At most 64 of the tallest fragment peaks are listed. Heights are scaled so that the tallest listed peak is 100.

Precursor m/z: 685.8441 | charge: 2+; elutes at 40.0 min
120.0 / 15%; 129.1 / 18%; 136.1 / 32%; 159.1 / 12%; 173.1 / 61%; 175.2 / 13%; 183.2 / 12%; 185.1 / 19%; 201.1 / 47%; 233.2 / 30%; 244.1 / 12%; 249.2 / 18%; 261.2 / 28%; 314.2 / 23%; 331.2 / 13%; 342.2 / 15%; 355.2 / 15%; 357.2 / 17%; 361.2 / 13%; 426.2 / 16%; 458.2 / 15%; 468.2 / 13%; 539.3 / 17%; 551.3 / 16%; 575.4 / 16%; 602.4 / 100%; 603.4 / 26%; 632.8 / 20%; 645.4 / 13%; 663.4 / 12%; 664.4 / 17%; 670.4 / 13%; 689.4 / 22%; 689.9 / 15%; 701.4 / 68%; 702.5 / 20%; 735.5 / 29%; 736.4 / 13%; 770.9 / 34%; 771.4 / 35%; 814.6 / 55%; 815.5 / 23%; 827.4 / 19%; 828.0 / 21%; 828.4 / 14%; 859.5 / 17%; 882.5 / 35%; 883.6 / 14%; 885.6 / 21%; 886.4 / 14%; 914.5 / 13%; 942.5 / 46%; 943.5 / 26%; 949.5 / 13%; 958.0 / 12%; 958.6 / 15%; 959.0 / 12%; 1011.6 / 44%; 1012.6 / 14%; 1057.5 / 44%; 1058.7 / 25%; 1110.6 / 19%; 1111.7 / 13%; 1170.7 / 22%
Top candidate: EMVEFALNYVR 0.99
PTMs: none
Molecular formula: C62H95N15O18S
Calculated monoisotopic mass: 1369.6700 Da
Error: +2.6 ppm
Cleavages seen: 7 of 10
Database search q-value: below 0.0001
Source protein: Lysine biosynthesis enzyme LysX (Nmar_1288, A9A1K5)
Residues: 274-284
Taxon: Nitrosopumilus maritimus
Fragment annotation: 120.0: imm F, 136.1: imm Y, 175.2: y1, 233.2: a2, 261.2: b2, 342.2: b3-H2O, 551.3: y4, 664.4: y5, 689.4: b6-H2O, 735.5: y6, 736.4: y6 isotope, 882.5: y7, 883.6: y7 isotope, 1011.6: y8, 1012.6: y8 isotope, 1110.6: y9, 1111.7: y9 isotope

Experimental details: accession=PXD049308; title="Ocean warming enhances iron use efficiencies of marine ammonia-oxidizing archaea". Derived from Nitrosopumilus maritimus SCM1. Sample details: strain: SCM1; material: whole cells; medium: trace metal clean medium with 1 mM ammonia. The peptides result from digestion with trypsin. Instrument | Orbitrap Fusion. Fragment masses are of low resolution, good to about 0.5 m/z.